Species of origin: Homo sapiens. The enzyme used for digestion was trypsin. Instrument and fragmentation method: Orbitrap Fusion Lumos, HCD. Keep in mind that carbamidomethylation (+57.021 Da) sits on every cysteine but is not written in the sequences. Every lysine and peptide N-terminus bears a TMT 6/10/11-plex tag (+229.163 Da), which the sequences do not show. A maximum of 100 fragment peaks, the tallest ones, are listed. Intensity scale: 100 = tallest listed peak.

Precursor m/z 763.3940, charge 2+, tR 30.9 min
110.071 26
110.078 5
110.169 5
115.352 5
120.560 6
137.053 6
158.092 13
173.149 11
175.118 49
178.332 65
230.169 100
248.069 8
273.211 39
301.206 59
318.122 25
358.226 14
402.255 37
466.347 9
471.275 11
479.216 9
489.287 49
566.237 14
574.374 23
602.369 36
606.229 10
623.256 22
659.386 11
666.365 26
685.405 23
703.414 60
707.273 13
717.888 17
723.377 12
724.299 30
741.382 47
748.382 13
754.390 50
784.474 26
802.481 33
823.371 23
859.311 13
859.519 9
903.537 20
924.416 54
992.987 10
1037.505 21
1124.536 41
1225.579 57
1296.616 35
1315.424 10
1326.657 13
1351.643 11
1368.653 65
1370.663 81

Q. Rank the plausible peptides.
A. ATSITVTGSGSCR (prob. 0.99)

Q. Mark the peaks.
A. tag ion 230.169 | b5 703.414 | b1 301.206 | y12 1225.579 | y9 924.416 | parent-H2O++ 754.390 | b3 489.287 | y1 175.118 | y11 1124.536 | a1 273.211 | b2 402.255 | b4 602.369 | b6 802.481 | y7 724.299 | b6-H2O 784.474 | y2-NH3 318.122 | y8 823.371 | b5-H2O 685.405 | a4 574.374 | y6 623.256 | y10 1037.505 | b7 903.537 | y5 566.237 | y1-NH3 158.092 | y7-NH3 707.273 | b3-H2O 471.275 | y6-NH3 606.229 | int(SC) 248.069

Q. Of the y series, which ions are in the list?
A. y1, y5, y6, y7, y8, y9, y10, y11 and y12.

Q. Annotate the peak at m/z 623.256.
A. The m/z 623.256 peak is y6, meaning the last 6 residues (GSGSCR), charge 1+.